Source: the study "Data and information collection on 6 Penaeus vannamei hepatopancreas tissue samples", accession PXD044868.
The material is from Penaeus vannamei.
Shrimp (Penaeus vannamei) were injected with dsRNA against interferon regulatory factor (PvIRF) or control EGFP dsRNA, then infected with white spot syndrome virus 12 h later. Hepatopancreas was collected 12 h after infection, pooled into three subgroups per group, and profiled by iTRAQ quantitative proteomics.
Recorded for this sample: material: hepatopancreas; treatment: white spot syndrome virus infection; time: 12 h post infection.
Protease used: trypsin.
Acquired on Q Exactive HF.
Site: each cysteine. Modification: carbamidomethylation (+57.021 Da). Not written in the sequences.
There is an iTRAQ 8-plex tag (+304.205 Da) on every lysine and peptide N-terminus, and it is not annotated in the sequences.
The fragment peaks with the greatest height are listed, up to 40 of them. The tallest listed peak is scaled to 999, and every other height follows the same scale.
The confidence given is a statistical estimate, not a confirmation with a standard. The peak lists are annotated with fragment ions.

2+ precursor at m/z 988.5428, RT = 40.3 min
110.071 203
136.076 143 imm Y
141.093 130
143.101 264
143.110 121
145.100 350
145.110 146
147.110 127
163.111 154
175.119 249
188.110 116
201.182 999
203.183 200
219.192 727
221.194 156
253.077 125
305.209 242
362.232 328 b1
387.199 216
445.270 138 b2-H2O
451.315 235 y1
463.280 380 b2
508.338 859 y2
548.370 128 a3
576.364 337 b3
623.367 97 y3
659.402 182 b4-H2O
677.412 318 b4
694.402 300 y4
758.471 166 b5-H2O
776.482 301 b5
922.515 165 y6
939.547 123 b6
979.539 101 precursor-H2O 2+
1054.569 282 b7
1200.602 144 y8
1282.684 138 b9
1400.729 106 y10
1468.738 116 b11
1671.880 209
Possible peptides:
- GTITVYDLDADGK	99%
Modifications: only the fixed ones
Formula: C73[13C]14H142N20[15N]2O29
Calculated monoisotopic mass: 1975.0723 Da
Backbone bonds with an ion: 11 of 12
From protein: Nuclear pore complex protein Nup155 (C7M84_007132, A0A3R7PK19)
Location: 288-300